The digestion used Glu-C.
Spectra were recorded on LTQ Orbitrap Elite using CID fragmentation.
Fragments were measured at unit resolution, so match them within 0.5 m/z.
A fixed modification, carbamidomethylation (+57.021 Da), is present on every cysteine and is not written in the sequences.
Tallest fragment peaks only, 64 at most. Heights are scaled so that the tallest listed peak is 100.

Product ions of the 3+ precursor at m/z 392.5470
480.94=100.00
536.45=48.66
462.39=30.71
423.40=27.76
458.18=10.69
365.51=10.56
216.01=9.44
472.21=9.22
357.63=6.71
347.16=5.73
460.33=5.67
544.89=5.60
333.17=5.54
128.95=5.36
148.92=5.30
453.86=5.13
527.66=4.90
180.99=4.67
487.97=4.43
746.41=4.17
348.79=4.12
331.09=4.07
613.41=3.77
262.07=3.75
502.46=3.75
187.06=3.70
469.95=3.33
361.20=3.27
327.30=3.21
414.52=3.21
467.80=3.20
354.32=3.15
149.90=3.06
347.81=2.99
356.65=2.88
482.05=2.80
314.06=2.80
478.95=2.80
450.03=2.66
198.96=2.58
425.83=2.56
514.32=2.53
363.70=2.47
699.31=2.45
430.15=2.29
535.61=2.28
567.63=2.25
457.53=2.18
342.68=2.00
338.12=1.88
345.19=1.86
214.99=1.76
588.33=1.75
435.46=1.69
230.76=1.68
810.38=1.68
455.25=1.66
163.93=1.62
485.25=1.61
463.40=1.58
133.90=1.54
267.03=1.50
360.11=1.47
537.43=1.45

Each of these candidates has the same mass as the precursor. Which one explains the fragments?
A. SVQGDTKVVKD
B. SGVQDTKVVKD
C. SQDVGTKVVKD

Best fit: C
The counts of b and y ions that match are 11 for A, 10 for B and 16 for C.

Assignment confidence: confident, 99%
Fragment matches:
mz,ion
216.01,b(2)
262.07,y(2)
314.06,b(3)-17
331.09,b(3)
361.20,y(3)
365.51,y(7)-17^2+
423.40,y(8)^2+
430.15,b(4)
458.18,b(9)^2+
460.33,y(4)
472.21,y(9)-17^2+ or y(9)-18^2+
480.94,y(9)^2+
544.89,y(10)^2+
699.31,b(7)-17
746.41,y(7)